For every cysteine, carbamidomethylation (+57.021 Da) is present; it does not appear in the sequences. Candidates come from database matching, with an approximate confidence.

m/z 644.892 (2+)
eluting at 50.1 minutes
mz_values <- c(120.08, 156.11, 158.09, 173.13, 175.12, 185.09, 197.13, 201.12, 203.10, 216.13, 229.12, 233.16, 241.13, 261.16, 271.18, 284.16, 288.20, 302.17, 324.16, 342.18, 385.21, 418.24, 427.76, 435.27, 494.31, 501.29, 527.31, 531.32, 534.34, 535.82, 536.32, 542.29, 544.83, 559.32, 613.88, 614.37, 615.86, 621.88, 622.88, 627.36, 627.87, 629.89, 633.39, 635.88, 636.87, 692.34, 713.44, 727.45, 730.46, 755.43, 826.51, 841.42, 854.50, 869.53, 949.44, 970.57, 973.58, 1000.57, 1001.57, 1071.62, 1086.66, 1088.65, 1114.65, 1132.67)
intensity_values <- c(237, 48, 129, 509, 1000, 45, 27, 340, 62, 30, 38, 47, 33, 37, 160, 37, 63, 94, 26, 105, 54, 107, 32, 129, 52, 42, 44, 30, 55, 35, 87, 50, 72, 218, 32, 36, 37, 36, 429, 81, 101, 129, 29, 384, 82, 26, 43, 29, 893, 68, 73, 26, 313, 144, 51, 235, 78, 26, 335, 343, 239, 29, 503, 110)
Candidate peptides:
  SLTTRPVVFLR, confident, 99%
Molecular formula: C59H101N17O15
Cleavages seen: 7 of 10
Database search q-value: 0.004
Neutral mass: 1287.769 Da
Residues whose order the peaks leave open: S1-L2, T4-R5, P6-V7
Explained peaks: 120.08 F immonium, 158.09 y1-NH3, 173.13 a2, 175.12 y1, 185.09 int(TT-H2O), 197.13 int(PV), 201.12 b2, 203.10 int(TT), 233.16 int(FL-CO), 261.16 int(FL), 271.18 y2-NH3, 284.16 b3-H2O, 288.20 y2, 302.17 b3, 385.21 b4-H2O, 418.24 y3-NH3, 427.76 b8 2+, 435.27 y3, 494.31 y8 2+, 501.29 b9 2+, 531.32 a5, 534.34 y4, 535.82 y9-H2O 2+, 536.32 y9-NH3 2+, 542.29 b5-NH3, 544.83 y9 2+, 559.32 b5, 635.88 parent-H2O 2+, 713.44 y6-NH3, 730.46 y6, 826.51 a8, 854.50 b8, 869.53 y7-NH3, 970.57 y8-NH3, 973.58 a9, 1001.57 b9, 1071.62 y9-NH3, 1086.66 a10, 1088.65 y9, 1114.65 b10

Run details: Derived from Caenorhabditis elegans. Sample conditions: material: embryos; treatment: heat stress (26 °C); extract: GFP-Trap immunoprecipitation. For digestion, trypsin was used. Instrument = Orbitrap Exploris 480; fragmentation = HCD.